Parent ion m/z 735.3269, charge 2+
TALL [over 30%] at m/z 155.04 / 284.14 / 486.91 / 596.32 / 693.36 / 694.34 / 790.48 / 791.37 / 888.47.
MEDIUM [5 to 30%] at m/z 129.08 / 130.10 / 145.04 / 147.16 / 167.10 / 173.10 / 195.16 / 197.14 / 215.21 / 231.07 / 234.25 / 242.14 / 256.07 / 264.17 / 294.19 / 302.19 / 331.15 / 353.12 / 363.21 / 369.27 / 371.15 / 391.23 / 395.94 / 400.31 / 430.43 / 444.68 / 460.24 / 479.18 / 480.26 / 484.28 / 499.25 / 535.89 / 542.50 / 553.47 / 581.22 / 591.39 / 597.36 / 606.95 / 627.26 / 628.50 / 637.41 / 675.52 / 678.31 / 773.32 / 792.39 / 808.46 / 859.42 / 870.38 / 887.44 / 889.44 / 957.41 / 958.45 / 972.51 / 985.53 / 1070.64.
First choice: ATEIS[+79.9663]PPPVS[+79.9663]PSK - high
Mods: phosphorylation on S5 and phosphorylation on S10; Elemental formula: C58H98N14O26P2; Theoretical neutral mass: 1468.6252 Da; Mass error: +9.6 ppm; Matched intensity: 60%; Bond coverage: 9 of 12; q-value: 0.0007; Protein: mRNA transport factor GFD1 (GFD1, Q04839); Residues: 102-114; Observed mass: 1468.639 Da; Order taken from the database: A1-T2, I4-S5, P8-V9
Assigned peaks: [(147.16, "y1"), (234.25, "y2"), (331.15, "y3"), (694.34, "y6"), (791.37, "y7"), (888.47, "y8"), (444.68, "y8^2+"), (173.10, "b2"), (302.19, "b3"), (972.51, "b9"), (129.08, "y1-H2O"), (400.31, "y4-H3PO4"), (499.25, "y5-H3PO4"), (596.32, "y6-H3PO4"), (693.36, "y7-H3PO4"), (790.48, "y8-H3PO4"), (870.38, "y8-H2O"), (957.41, "y9-H3PO4"), (1070.64, "y10-H3PO4"), (535.89, "y10-H3PO4^2+"), (155.04, "b2-H2O"), (284.14, "b3-H2O"), (484.28, "b5-H3PO4"), (581.22, "b6-H3PO4"), (678.31, "b7-H3PO4"), (145.04, "a2"), (792.39, "y7 M+1"), (889.44, "y8 M+1"), (958.45, "y9-H3PO4 M+1")]

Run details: The sample comes from Saccharomyces cerevisiae. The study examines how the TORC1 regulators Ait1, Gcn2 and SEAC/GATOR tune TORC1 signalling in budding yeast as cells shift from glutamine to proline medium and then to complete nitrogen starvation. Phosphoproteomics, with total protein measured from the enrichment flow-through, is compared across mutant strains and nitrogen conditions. Proteolytic enzyme: trypsin. The measurements were made on Orbitrap Fusion Lumos. Fragments were measured at unit resolution, so match them within 0.5 m/z.